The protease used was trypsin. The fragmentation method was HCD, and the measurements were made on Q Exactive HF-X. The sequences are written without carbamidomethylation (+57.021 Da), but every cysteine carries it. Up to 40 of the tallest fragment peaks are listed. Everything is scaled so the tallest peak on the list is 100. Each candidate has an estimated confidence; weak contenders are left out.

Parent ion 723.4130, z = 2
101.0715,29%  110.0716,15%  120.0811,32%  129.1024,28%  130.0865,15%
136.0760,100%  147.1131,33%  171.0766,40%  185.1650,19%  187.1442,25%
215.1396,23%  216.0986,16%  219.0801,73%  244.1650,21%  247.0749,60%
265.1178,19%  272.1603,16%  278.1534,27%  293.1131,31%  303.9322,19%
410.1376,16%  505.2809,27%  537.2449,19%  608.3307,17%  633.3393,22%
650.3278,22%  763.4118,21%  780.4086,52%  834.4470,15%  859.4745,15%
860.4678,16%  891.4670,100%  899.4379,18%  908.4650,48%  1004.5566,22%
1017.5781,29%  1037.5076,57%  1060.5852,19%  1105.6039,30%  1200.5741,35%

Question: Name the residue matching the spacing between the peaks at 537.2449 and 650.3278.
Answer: The step is 113.0829; leucine or isoleucine (L/I) has residue mass 113.0841 and matches it.

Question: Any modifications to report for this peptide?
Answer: No, none to report.

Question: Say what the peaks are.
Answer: 537.2449: y4, 650.3278: y5 +L, 763.4118: y6 +L, 834.4470: y7 +A, 891.4670: y8 +G, 1004.5566: y9 +L, 1105.6039: y10 +T, 608.3307: y11-H2O²⁺, 185.1650: a2, 272.1603: internal TLG, 101.0715: imm. Q

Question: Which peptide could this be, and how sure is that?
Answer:
  VLQTLGALLTTCR [secure, 99%]
Likely also present: DMYEQFQNIMK [z=2] - 147.1131: y1, 247.0749: b2, 278.1534: y2, 410.1376: b3, 505.2809: y4, 633.3393: y5, 780.4086: y6, 908.4650: y7, 1037.5076: y8, 1200.5741: y9